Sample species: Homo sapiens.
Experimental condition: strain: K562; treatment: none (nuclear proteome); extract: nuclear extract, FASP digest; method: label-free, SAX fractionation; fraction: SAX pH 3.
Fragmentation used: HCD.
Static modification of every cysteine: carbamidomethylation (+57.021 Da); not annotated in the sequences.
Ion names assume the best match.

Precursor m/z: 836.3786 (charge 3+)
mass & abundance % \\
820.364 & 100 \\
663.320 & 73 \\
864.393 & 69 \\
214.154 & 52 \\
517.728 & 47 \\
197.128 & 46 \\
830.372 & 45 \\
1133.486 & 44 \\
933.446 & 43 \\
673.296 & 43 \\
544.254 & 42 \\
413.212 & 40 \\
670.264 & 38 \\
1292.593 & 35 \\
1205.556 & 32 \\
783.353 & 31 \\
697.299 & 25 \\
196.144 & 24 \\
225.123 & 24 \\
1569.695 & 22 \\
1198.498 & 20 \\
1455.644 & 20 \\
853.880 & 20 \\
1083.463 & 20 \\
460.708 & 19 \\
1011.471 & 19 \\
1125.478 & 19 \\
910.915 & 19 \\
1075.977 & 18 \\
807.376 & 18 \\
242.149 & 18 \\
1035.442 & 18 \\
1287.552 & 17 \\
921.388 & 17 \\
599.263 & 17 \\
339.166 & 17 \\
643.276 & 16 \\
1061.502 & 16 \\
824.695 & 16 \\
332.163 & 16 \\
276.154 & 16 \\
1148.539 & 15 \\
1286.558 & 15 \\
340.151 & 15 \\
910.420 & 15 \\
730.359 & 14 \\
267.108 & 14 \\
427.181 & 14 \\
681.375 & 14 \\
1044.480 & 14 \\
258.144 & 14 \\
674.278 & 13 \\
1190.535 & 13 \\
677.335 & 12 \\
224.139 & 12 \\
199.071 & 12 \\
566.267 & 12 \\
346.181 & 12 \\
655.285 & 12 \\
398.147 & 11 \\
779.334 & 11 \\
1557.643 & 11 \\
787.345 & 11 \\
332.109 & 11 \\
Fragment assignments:
214.154: a2
224.139: b2-H2O
225.123: b2-NH3
242.149: b2
258.144: y2-H2O
267.108: internal HE
276.154: y2
332.109: internal DSE
339.166: b3-H2O
340.151: b3-NH3
398.147: internal EMH
413.212: y3
427.181: b4-NH3
460.708: b8-H2O^2
517.728: b9-H2O^2
544.254: y4
599.263: b10-H2O^2
655.285: y5-H2O
670.264: b6-H2O
673.296: y5
783.353: b7-H2O
820.364: y6
830.372: precursor-H2O^3
853.880: y14^2
910.420: y15^2
910.915: y15^2+i
921.388: b8-NH3
933.446: y7
1035.442: b9-NH3
1044.480: y8-NH3
1061.502: y8
1075.977: y18^2
1133.486: y19^2
1148.539: y9
1198.498: b10-NH3
1205.556: y10
1292.593: y11
1455.644: y12
1557.643: b14-NH3
1569.695: y13
Top hit: QLDSEDLHNYSGSQLFEMHEK (secure, 99%)
Chemical formula: C107H159N29O39S | Calculated mass: 2506.1071 Da | Precursor error: +2.8 ppm | Share of listed intensity explained: 67% | Protein: Telomere-associated protein RIF1 (RIF1, Q5UIP0) | Observed mass: 2506.114 Da